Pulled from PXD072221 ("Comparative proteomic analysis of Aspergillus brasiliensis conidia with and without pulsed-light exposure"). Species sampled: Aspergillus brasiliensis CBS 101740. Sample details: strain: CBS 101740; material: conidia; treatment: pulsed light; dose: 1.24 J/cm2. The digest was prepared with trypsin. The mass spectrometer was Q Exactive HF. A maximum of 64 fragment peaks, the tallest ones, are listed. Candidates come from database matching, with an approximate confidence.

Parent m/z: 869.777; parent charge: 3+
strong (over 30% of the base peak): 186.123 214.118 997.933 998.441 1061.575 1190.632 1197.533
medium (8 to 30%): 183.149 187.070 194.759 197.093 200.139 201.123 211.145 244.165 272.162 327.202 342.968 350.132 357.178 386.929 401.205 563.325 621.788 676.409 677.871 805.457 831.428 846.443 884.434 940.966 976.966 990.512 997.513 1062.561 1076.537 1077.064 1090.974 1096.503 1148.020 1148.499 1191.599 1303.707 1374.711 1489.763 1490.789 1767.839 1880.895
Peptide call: VNLETGIIDYDALEANAELYRPK
Certainty: strong
Modified residues: none
Theoretical neutral mass: 2606.3228 Da
Share of listed intensity explained: 55%
Species: Aspergillus brasiliensis
Order not shown by the fragments: V1-N2, T5-G6, D9-Y10, A15-A17, Y20-R21, P22-K23
Peaks accounted for: 186.123: a2, 187.070: internal DA, 197.093: b2-NH3, 214.118: b2, 244.165: y2, 272.162: internal TGI, 327.202: b3, 350.132: internal YDA, 357.178: internal NLE, 401.205: internal LETG, 563.325: y4, 676.409: y5, 805.457: y6, 884.434: y15^2, 940.966: y16^2, 997.513: y17^2, 1061.575: y9, 1076.537: y19^2, 1190.632: y10, 1303.707: y11, 1374.711: y12, 1489.763: y13, 1767.839: y15